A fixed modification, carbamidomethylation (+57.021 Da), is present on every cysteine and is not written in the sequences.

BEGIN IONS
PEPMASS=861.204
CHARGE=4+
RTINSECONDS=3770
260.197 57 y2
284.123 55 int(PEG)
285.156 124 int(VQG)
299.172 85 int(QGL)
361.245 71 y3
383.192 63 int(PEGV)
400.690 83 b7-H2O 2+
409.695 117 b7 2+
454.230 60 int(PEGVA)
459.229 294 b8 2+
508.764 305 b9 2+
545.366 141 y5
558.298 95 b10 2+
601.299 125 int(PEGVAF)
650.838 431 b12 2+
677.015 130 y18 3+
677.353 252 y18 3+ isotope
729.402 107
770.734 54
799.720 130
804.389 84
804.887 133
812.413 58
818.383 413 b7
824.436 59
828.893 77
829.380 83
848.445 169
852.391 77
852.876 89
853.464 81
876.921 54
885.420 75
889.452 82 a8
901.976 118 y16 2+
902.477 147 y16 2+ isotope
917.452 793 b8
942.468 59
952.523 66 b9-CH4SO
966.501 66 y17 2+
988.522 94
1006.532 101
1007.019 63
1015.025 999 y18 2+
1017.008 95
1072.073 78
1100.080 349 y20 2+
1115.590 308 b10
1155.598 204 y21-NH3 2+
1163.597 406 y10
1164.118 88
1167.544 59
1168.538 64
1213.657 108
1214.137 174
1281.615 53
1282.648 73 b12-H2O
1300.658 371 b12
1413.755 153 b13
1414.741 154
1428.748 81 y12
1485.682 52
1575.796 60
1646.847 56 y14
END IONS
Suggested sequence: M[+15.9949]LRDQSAVVVQGLPEGVAFKHPENYDLATLK, 0.99
Modifications: oxidation on M1 | Bonds covered: 15 of 30 | Protein match: General transcription factor II-I (GTF2I, P78347) | Location: 141-171 | Organism: Homo sapiens | Neutral mass: 3440.787 Da | Order not shown by the fragments: M1-A7, G16-V17, A18-F19, K20-H21, P22-D26, L27-A28, L30-K31

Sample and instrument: The sample was taken from Homo sapiens. Conditions of this sample: strain: U2OS; treatment: hydroxyurea; time: 2 h; extract: His10-SUMO-2 conjugate purification (denaturing). For digestion, trypsin was used. Fragmentation technique: HCD.